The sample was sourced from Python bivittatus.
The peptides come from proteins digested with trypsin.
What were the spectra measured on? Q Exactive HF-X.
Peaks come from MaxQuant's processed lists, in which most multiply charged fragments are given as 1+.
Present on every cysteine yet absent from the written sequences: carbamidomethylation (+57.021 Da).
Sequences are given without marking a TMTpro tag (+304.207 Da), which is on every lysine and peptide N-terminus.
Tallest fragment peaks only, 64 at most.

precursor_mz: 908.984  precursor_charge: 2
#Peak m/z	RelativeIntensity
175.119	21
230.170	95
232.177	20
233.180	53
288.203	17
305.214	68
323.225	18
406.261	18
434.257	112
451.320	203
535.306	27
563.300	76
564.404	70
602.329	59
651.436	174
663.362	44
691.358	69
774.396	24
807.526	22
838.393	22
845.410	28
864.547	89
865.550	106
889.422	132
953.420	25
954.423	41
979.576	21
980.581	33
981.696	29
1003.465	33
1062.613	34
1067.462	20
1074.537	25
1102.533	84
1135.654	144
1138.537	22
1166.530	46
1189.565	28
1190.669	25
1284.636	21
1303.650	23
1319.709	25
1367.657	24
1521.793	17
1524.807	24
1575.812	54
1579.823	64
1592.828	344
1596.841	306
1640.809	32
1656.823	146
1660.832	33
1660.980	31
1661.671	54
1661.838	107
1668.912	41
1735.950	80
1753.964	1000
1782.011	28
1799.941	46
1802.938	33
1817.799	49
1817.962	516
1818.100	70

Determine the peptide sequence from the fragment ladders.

Neutral mass 1815.953 Da (precursor m/z 908.984, 2+).

y series from the C-terminal end, starting value H2O + H+ (19.018):
y1 451.320: +432.302 = K(+304.21)
y2 564.404: +113.084 = L/I
y3 651.436: +87.032 = S
y(n) 807.526: +156.090 = maybe R, or G + V; order not shown
y(n) 864.547: +57.021 = G
y(n) 979.576: +115.029 = D
The last y ion falls 837.38 short of MH+, which corresponds to residues not identified by this step

Stepping through the b ions from the N-terminus, beginning from a proton (1.007):
b1 434.257: +433.250 = E with the terminal +304.21
b2 563.300: +129.043 = E
b3 691.358: +128.058 = Q
b4 838.393: +147.035 = M(+15.99)
b5 953.420: +115.027 = D
b(n) 1067.462: +114.042 = a gap consistent with N, or G + G
b(n) 1166.530: +99.068 = V
From the last b ion to the whole peptide (MH+, less water): 632.42 = residues not identified by this step

Across the two ladders, b 1067.462 to the complement of y 807.526: 57.02 = G

The matching sequence is EEQM[Oxidation]DGGVSLK, which has a calculated mass of 1815.953 Da. These steps cannot tell L from I.

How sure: 99%
Ion assignments:
| m/z | ion |
|---|---|
| 305.214 | cleaved tag |
| 406.261 | a1 |
| 434.257 | b1 |
| 451.320 | y1 |
| 535.306 | a2 |
| 563.300 | b2 |
| 564.404 | y2 |
| 651.436 | y3 |
| 663.362 | a3 |
| 691.358 | b3 |
| 774.396 | b4-CH4SO |
| 807.526 | y5 |
| 838.393 | b4 |
| 864.547 | y6 |
| 889.422 | b5-CH4SO |
| 953.420 | b5 |
| 979.576 | y7 |
| 1003.465 | b7-CH4SO |
| 1062.613 | y8-CH4SO |
| 1067.462 | b7 |
| 1102.533 | b8-CH4SO |
| 1138.537 | a8 |
| 1166.530 | b8 |
| 1189.565 | b9-CH4SO |
| 1190.669 | y9-CH4SO |
| 1319.709 | y10-CH4SO |